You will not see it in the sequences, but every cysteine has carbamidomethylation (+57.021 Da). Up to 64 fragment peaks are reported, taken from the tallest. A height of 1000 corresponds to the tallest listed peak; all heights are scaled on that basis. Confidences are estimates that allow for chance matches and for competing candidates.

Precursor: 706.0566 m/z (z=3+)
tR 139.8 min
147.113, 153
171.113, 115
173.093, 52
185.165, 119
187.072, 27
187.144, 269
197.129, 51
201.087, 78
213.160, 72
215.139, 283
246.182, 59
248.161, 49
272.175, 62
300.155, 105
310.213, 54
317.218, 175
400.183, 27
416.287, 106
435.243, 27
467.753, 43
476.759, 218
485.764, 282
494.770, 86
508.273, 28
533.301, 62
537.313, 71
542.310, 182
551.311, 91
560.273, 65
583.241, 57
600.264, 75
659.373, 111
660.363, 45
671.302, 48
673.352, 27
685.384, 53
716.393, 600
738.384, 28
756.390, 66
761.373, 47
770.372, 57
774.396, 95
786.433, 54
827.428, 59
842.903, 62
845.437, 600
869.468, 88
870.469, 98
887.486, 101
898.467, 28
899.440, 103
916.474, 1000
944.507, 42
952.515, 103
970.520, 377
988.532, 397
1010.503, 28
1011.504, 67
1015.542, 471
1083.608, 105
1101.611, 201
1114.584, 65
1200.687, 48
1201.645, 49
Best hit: ITINKDTTTIVAEGNEVAVK
Conf.: firm
Modifications: none; Formula: C91H158N24O33; Theoretical neutral mass: 2115.1423 Da; Share of listed intensity explained: 82%; Backbone bonds with an ion: 14 of 19
Fragment annotation: y1 = 147.113, internal VA = 171.113, internal AE-CO = 173.093, internal IV-CO = 185.165, internal EG = 187.072, a2 = 187.144, b2-H2O = 197.129, internal AE = 201.087, internal IV = 213.160, b2 = 215.139, y2 = 246.182, internal VAE = 300.155, b3-H2O = 310.213, y3 = 317.218, internal GNEV = 400.183, y4 = 416.287, b8-H2O 2+ = 435.243, b9-H2O 2+ = 485.764, b9 2+ = 494.770, y10 2+ = 508.273, b10-H2O 2+ = 542.310, b10 2+ = 551.311, y6 = 659.373, b6 = 685.384, y7 = 716.393, b7 = 786.433, y8-H2O = 827.428, y8 = 845.437, b8-H2O = 869.468, b8-H2O 13C = 870.469, b8 = 887.486, y9-H2O = 898.467, y9-NH3 = 899.440, y9 = 916.474, b9-H2O = 970.520, b9 = 988.532, y10 = 1015.542, b10-H2O = 1083.608, b10 = 1101.611, b11 = 1200.687

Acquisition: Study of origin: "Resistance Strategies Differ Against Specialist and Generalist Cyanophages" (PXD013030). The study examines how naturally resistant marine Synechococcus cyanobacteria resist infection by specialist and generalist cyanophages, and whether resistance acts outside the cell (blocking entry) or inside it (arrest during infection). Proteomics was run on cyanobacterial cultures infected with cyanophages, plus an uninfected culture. Peptides were produced with trypsin as the protease. Measured on Q Exactive (HCD).